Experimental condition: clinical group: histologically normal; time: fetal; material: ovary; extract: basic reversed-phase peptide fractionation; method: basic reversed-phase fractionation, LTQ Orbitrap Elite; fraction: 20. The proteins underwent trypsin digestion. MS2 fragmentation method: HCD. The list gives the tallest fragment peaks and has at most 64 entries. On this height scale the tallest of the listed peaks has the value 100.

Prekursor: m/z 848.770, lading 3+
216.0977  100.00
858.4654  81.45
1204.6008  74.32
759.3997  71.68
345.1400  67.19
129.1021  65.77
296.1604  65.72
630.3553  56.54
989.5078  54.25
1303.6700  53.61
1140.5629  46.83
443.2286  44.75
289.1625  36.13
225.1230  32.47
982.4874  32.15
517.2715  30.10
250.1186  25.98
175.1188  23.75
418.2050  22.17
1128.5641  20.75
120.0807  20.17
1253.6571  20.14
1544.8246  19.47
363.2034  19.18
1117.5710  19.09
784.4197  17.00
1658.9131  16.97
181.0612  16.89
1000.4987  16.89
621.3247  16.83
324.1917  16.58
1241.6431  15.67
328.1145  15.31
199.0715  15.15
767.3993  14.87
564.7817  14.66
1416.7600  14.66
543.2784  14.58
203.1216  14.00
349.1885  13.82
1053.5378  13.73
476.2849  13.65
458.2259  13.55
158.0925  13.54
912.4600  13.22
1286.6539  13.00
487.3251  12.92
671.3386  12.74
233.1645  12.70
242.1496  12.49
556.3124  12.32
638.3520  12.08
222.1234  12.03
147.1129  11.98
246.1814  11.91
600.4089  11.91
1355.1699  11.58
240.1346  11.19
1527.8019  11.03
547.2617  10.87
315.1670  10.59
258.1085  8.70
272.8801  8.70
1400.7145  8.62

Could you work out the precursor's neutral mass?
2543.288 Da. Working: subtract the proton mass 1.00728 from the m/z, then multiply by 3.

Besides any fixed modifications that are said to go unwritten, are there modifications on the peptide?
The answer is no.

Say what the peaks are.
* 175.1188 = y1 +R
* 289.1625 = y2 +N
* 418.2050 = y3 +E
* 517.2715 = y4 +V
* 630.3553 = y5 +L
* 759.3997 = y6 +E
* 858.4654 = y7 +V
* 989.5078 = y8 +M
* 1117.5710 = y9 +Q
* 1204.6008 = y10 +S
* 1303.6700 = y11 +V
* 1416.7600 = y12 +I
* 1544.8246 = y13 +Q
* 216.0977 = b2 +SQ
* 345.1400 = b3 +E
* 458.2259 = b4 +L
* 1000.4987 = b9
* 1128.5641 = b10 +Q
* 564.7817 = b10++
* 1241.6431 = b11 +I
* 621.3247 = b11++
* 158.0925 = y1-NH3
* 1286.6539 = y11-NH3
* 1527.8019 = y13-NH3
* 199.0715 = b2-NH3
* 328.1145 = b3-NH3
* 982.4874 = b9-H2O
* 242.1496 = internal-IQ
* 258.1085 = internal-QE
* 315.1670 = internal-VSQ

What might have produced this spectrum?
{"SQELGDEKIQIVSQMVELVENR": "high"}

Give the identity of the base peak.
The peak at m/z 216.0977 is b2: the first 2 residues (SQ), charge 1+.